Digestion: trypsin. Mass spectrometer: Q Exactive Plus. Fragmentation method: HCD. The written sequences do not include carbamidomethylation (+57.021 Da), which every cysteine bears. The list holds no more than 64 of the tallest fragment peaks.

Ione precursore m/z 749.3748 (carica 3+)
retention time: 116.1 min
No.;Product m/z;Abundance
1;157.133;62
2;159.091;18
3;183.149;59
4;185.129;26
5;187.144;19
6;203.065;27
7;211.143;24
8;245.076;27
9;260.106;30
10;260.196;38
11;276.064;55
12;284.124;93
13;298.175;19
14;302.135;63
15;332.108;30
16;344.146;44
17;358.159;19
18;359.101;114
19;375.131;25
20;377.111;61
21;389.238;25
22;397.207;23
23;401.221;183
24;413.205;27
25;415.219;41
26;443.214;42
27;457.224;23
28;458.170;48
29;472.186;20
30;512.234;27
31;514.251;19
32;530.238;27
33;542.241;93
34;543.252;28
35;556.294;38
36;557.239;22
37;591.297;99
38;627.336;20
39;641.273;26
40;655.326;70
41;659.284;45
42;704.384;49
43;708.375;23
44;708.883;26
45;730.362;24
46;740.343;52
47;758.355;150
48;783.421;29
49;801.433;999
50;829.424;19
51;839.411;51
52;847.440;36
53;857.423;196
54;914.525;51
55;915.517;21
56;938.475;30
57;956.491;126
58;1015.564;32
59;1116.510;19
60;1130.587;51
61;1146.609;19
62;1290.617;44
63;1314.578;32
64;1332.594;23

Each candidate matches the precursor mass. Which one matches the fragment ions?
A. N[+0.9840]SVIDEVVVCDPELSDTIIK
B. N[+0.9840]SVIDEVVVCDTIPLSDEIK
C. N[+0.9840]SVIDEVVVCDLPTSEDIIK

Result: B, N[+0.9840]SVIDEVVVCDTIPLSDEIK.

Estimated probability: 99%
Peak annotations: 183.149 internal IP-CO; 203.065 b2; 211.143 internal IP; 245.076 internal DE; 260.106 internal VC; 260.196 y2; 276.064 internal CD; 284.124 b3-H2O; 298.175 internal PLS; 302.135 b3; 332.108 internal SDE; 344.146 internal DEV; 358.159 internal IDE; 359.101 internal CDT-H2O; 375.131 internal VCD; 377.111 internal CDT; 389.238 y3; 397.207 b4-H2O; 401.221 y7 2+; 413.205 internal PLSD; 415.219 b4; 443.214 internal DEVV; 512.234 b5-H2O; 530.238 b5; 542.241 internal PLSDE; 591.297 y5; 641.273 b6-H2O; 655.326 internal PLSDEI; 659.284 b6; 704.384 y6; 730.362 a7; 740.343 b7-H2O; 758.355 b7; 783.421 y7-H2O; 801.433 y7; 829.424 a8; 839.411 b8-H2O; 857.423 b8; 914.525 y8; 938.475 b9-H2O; 956.491 b9; 1015.564 y9; 1116.510 b10; 1130.587 y10; 1290.617 y11; 1314.578 b12-H2O; 1332.594 b12